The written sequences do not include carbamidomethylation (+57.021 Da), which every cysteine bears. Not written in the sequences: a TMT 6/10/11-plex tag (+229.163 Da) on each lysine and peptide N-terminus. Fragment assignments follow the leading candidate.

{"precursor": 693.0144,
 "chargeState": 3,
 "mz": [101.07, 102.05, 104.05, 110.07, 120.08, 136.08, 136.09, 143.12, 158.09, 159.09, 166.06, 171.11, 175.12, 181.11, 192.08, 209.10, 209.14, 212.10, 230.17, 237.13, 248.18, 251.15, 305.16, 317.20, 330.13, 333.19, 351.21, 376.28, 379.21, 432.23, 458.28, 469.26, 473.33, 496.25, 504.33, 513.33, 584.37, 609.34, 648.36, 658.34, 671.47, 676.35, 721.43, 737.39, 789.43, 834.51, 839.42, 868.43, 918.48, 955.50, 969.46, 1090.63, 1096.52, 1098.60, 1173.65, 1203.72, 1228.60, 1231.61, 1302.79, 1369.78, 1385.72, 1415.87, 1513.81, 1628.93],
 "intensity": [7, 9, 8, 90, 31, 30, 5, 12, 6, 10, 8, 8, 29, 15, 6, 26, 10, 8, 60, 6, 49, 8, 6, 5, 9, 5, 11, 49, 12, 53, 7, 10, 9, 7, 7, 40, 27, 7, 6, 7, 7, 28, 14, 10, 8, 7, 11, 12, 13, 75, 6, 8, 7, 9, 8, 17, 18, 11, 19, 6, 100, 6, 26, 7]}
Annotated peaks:
175.12 y1 +R
333.19 y3 +SA
496.25 y4 +Y
609.34 y5 +L
737.39 y6 +Q
868.43 y7 +M
458.28 b2 +LD
676.35 b4 +MS
839.42 b5 +Y
1096.52 b7 +EQ
158.09 y1-NH3
658.34 b4-H2O
648.36 a4
101.07 Q immonium
102.05 E immonium
104.05 M immonium
136.08 Y immonium
230.17 cleaved tag
Rank 1: LDMSYEQLMQLYSAR - 99%
Monoisotopic mass: 2076.0223 Da | Precursor error: -0.4 ppm | Bond coverage: 10 of 14 | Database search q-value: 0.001 | Protein match: Small ribosomal subunit protein uS19 (RPS15, P62841) | Taxon: Homo sapiens

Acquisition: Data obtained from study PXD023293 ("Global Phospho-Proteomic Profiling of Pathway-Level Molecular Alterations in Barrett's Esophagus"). The sample analysed here came from Homo sapiens. Experimental condition: material: esophageal biopsy; multiplexed: Barrett's esophagus, paired adjacent normal and non-Barrett's control biopsies. Proteolysis: trypsin. MS instrument: Q Exactive HF-X. Note that fragments of known charge are reported as if singly charged.